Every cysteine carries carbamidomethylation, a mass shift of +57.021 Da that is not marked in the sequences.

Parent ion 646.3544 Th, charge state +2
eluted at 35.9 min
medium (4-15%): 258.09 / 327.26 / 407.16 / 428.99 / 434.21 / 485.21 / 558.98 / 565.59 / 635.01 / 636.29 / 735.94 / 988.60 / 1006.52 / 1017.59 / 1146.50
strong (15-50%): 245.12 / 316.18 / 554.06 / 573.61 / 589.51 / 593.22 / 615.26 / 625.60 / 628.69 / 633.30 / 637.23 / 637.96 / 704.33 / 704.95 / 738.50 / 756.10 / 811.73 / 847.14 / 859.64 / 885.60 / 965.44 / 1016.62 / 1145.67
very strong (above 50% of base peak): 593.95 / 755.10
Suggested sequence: IGRPVGSAFMEK - 99%
Modifications: none | Formula: C57H94N16O16S | Theoretical neutral mass: 1290.6754 Da | Backbone bonds with an ion: 5 of 11 | Order not fixed by the main ion series: I1-R3, P4-A8
What each peak is: b11 at 1145.67 | b10 at 1016.62 | b9 at 885.60 | parent-H2O(2+) at 637.23 | y9 at 965.44 | b8 at 738.50 | b11(2+) at 573.61 | b3 at 327.26 | y3 at 407.16 | b10 13C at 1017.59 | a10 at 988.60 | b11 13C at 1146.50

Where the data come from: Sample details: organism: Azotobacter chroococcum; strain: NCIMB 8003; material: cells. The enzyme used for digestion was trypsin. Setup: Orbitrap Fusion, CID. Fragment tolerance: 0.5 m/z.